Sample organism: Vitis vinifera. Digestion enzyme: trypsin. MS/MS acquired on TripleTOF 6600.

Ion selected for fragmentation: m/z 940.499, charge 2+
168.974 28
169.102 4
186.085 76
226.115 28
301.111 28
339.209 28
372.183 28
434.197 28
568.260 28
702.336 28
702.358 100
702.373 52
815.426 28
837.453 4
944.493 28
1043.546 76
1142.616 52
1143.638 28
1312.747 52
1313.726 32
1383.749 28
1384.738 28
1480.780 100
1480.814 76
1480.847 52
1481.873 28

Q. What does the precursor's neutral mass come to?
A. The expression (m/z − 1.00728) × 2 evaluates to 1878.983 Da.

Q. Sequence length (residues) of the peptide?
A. It has 19 residues.

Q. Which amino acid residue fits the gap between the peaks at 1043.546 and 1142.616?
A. The distance between the peaks is 99.070, which fits the residue mass of valine (V), 99.068.

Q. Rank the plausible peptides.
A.
- GGAVDPAGLVVELGPMEIR (99%)

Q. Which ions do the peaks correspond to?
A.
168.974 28 unknown
169.102 4 unknown
186.085 76 b3
226.115 28 internal-PAG
301.111 28 unknown
339.209 28 unknown
372.183 28 unknown
434.197 28 unknown
568.260 28 b7
702.336 28 unknown
702.358 100 y6
702.373 52 unknown
815.426 28 y7
837.453 4 b10
944.493 28 y8
1043.546 76 y9
1142.616 52 y10
1143.638 28 y10+i
1312.747 52 y12
1313.726 32 unknown
1383.749 28 y13
1384.738 28 y13+i
1480.780 100 unknown
1480.814 76 y14
1480.847 52 unknown
1481.873 28 unknown

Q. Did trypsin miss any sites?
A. No site was missed.

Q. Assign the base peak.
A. What appears at m/z 702.358 is y6, namely the last 6 residues (GPMEIR), charge 1+.